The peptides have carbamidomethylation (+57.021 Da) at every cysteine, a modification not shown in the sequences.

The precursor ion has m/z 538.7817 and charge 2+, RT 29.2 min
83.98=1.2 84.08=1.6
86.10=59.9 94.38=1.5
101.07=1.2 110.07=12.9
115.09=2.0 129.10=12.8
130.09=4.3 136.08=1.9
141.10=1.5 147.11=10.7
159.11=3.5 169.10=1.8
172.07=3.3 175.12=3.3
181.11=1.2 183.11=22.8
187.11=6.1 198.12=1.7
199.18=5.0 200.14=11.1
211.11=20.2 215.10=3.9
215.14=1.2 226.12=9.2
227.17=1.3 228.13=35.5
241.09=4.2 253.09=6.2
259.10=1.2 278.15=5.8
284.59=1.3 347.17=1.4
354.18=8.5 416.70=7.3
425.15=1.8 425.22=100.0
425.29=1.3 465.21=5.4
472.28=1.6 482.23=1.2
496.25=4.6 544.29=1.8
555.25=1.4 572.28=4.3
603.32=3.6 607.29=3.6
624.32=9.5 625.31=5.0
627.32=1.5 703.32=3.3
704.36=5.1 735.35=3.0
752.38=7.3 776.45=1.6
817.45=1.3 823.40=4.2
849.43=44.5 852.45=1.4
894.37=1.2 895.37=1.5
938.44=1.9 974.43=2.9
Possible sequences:
  LNPQQAFMK, probability 0.99
Modifications: none | Formula: C48H77N13O13S | Monoisotopic mass: 1075.5485 Da | Mass error: +0.4 ppm | Source protein: Peroxisomal multifunctional enzyme type 2 (PSYICH_LOCUS8535, A0A9P0GF57) | Residues: 685-693
Peak identities: 147.11 = y1, 278.15 = y2, 425.22 = y3, 496.25 = y4, 624.32 = y5, 752.38 = y6, 849.43 = y7, 228.13 = b2, 129.10 = y1-H2O, 130.09 = y1-NH3, 607.29 = y5-NH3, 735.35 = y6-NH3, 416.70 = y7-NH3²⁺, 211.11 = b2-NH3, 200.14 = a2, 198.12 = internal-PQ-CO, 226.12 = internal-PQ, 347.17 = internal-QAF, 354.18 = internal-PQQ, 572.28 = internal-PQQAF, 703.32 = internal-PQQAFM, 84.08 = imm(K-NH3), 86.10 = imm(L/I), 101.07 = imm(Q)

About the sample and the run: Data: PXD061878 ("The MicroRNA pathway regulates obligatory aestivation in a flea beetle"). Species of origin: Psylliodes chrysocephalus. Conditions of this sample: material: whole body, adult females (pool of 4). Digestion enzyme: trypsin. MS2 spectra: HCD, acquired on Q Exactive.